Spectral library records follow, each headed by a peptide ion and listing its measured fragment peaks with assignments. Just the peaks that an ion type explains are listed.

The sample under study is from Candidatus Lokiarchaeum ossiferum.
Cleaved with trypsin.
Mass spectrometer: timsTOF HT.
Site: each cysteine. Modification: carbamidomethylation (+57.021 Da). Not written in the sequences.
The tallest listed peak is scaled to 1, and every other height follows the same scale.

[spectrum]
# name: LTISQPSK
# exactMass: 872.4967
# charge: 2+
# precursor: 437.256
m/z | intensidad | asignación
216.096 | 0.03 | SQ internal
331.197 | 0.66 | y(3)
441.241 | 0.07 | y(4)-H2O
442.226 | 0.09 | y(4)-NH3
459.256 | 0.05 | y(4)
543.314 | 0.03 | b(5)
546.290 | 0.55 | y(5)
641.361 | 0.06 | y(6)-H2O
642.346 | 0.06 | y(6)-NH3
659.371 | 0.96 | y(6)
742.411 | 0.06 | y(7)-H2O
760.421 | 1.00 | y(7)
P(correct): 0.99

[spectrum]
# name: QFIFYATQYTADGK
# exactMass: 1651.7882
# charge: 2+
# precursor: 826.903
m/z | intensidad | asignación
248.139 | 0.19 | a(2)
276.134 | 0.30 | b(2)
372.192 | 0.16 | b(3)-NH3
389.218 | 0.66 | b(3)
473.234 | 0.09 | y(5)-H2O
519.256 | 0.24 | b(4)-NH3
636.306 | 0.10 | y(6)-H2O
654.305 | 0.24 | y(6)
682.323 | 0.17 | b(5)-NH3
699.351 | 0.10 | b(5)
782.361 | 0.20 | y(7)
817.900 | 1.00 | precursor-H2O++
883.420 | 0.26 | y(8)
936.454 | 0.29 | y(9)-H2O
954.455 | 0.71 | y(9)
1117.523 | 0.30 | y(10)
1264.592 | 0.11 | y(11)
P(correct): 0.99

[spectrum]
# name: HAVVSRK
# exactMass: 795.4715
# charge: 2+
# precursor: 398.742
m/z | intensidad | asignación
209.105 | 0.03 | b(2)
308.172 | 0.04 | b(3)
325.684 | 0.07 | b(6)++
373.217 | 0.08 | y(3)-NH3
390.252 | 0.03 | y(3)
407.233 | 0.04 | b(4)
472.287 | 0.04 | y(4)-NH3
489.311 | 0.02 | y(4)
494.271 | 0.04 | b(5)
571.357 | 0.03 | y(5)-NH3
588.383 | 0.83 | y(5)
641.414 | 0.03 | y(6)-H2O
642.386 | 0.03 | y(6)-NH3
659.419 | 1.00 | y(6)
P(correct): 0.99

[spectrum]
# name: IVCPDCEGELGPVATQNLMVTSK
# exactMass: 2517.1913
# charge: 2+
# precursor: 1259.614
m/z | intensidad | asignación
434.257 | 0.69 | y(4)
565.301 | 0.62 | y(5)
585.273 | 0.20 | b(5)
678.387 | 0.28 | y(6)
874.347 | 0.55 | b(7)
920.490 | 0.22 | y(8)
1021.541 | 0.40 | y(9)
1073.524 | 1.00 | y(20)++
1092.570 | 0.47 | y(10)
1153.524 | 0.31 | y(21)++
1173.497 | 0.16 | b(10)
P(correct): 0.99